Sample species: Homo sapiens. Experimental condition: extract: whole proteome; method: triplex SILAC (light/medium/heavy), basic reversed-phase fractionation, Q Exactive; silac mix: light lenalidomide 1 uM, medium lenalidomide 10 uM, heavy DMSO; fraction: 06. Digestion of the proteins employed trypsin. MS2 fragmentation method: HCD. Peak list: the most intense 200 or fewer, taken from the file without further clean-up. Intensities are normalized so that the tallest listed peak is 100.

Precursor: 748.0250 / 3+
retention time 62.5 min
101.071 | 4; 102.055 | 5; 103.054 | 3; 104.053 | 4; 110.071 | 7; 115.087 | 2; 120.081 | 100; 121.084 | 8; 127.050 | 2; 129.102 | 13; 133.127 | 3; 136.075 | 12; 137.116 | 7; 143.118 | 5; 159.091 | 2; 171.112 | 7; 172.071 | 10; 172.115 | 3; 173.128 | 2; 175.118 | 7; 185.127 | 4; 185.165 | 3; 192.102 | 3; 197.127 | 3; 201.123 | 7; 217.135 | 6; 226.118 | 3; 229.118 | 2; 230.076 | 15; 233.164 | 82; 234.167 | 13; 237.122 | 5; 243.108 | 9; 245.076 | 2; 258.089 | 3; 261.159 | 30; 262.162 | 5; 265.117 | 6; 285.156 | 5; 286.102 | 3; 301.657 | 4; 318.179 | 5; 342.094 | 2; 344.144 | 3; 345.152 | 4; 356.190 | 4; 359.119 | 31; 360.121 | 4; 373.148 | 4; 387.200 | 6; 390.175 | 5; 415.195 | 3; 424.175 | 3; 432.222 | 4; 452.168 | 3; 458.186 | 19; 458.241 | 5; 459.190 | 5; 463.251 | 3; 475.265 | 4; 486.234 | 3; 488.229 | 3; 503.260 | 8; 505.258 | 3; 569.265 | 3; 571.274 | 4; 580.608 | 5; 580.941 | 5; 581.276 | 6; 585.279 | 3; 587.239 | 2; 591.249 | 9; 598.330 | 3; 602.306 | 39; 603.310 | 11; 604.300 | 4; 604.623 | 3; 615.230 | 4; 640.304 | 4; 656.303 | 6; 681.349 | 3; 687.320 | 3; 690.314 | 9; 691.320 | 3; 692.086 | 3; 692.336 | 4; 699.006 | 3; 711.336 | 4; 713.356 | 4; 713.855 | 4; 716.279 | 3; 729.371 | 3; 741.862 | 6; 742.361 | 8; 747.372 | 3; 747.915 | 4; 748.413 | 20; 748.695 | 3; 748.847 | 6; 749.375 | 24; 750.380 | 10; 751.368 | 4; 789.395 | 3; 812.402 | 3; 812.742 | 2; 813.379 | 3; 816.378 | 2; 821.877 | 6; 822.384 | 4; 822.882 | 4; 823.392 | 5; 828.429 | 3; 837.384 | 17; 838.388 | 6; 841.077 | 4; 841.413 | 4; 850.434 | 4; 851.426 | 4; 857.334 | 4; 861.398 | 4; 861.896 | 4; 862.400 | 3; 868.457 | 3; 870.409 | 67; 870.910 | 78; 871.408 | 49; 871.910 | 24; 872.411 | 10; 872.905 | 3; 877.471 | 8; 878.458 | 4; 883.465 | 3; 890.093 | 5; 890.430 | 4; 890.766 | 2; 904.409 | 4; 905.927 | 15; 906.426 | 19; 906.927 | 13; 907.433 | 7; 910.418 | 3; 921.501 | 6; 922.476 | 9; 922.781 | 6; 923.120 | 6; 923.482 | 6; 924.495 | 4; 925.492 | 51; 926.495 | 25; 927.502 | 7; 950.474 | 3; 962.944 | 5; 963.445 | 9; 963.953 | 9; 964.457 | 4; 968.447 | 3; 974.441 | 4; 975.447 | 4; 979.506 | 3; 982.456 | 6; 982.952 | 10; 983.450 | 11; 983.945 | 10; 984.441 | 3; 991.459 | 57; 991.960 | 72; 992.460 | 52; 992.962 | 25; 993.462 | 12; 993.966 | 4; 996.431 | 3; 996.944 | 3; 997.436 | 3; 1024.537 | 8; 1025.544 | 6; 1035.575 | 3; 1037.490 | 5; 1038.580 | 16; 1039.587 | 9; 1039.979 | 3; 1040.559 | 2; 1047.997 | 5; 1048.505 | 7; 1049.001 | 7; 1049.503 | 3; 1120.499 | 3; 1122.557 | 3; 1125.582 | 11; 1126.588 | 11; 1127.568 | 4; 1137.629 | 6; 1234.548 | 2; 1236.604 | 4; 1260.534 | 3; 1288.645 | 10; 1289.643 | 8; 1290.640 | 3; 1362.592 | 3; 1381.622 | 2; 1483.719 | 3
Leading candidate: FLGNAPC[Carbamidomethyl]GHYTFKFPQAMR
Match probability: 99%
Could also be: none found
Cleavages seen: 15 of 18
Protein: Large ribosomal subunit protein mL46 (MRPL46, Q9H2W6)
Residues: 204-222
Species: Homo sapiens
Marked peaks: [(101.071, "imm(Q)"), (104.053, "imm(M)"), (110.071, "imm(H)"), (120.081, "imm(F)"), (121.084, "imm(F)+i"), (136.075, "imm(Y)"), (143.118, "internal LG-28"), (171.112, "internal LG"), (172.071, "internal GN"), (175.118, "y_1"), (226.118, "internal PQ"), (233.164, "a_2"), (234.167, "a_2+i"), (237.122, "internal YT-28"), (243.108, "internal GNA"), (258.089, "internal PC[Carbamidomethyl]"), (261.159, "b_2"), (262.162, "b_2+i"), (265.117, "internal YT"), (285.156, "internal LGN"), (301.657, "y_5^2"), (318.179, "b_3"), (356.190, "internal LGNA"), (415.195, "b_4-17"), (432.222, "b_4"), (452.168, "internal PC[Carbamidomethyl]GH"), (475.265, "a_5"), (486.234, "b_5-17"), (488.229, "y_4-17"), (503.260, "b_5"), (505.258, "y_4"), (585.279, "y_5-17"), (602.306, "y_5"), (603.310, "y_5+i"), (615.230, "internal PC[Carbamidomethyl]GHY"), (699.006, "y_18^3"), (713.356, "y_11^2"), (713.855, "y_11^2+i"), (716.279, "internal PC[Carbamidomethyl]GHYT"), (741.862, "y_12^2"), (742.361, "y_12^2+i"), (821.877, "y_13^2"), (822.384, "y_13^2+i"), (822.882, "y_13^2+2i"), (861.398, "y_14-18^2"), (861.896, "y_14-17^2"), (862.400, "y_14-17^2+i"), (870.409, "y_14^2"), (870.910, "y_14^2+i"), (871.408, "y_14^2+2i"), (871.910, "y_14^2+3i"), (877.471, "y_7"), (905.927, "y_15^2"), (906.426, "y_15^2+i"), (906.927, "y_15^2+2i"), (907.433, "y_15^2+3i"), (962.944, "y_16^2"), (963.445, "y_16^2+i"), (963.953, "y_16^2+2i"), (964.457, "y_16^2+3i"), (982.456, "y_17-18^2"), (982.952, "y_17-17^2"), (983.450, "y_17-17^2+i"), (983.945, "y_17-17^2+2i"), (984.441, "y_17-17^2+3i"), (991.459, "y_17^2"), (991.960, "y_17^2+i"), (992.460, "y_17^2+2i"), (992.962, "y_17^2+3i"), (1024.537, "y_8"), (1025.544, "y_8+i"), (1047.997, "y_18^2"), (1048.505, "y_18^2+i"), (1049.001, "y_18^2+2i"), (1049.503, "y_18^2+3i"), (1125.582, "y_9"), (1126.588, "y_9+i"), (1288.645, "y_10"), (1289.643, "y_10+i"), (1290.640, "y_10+2i")]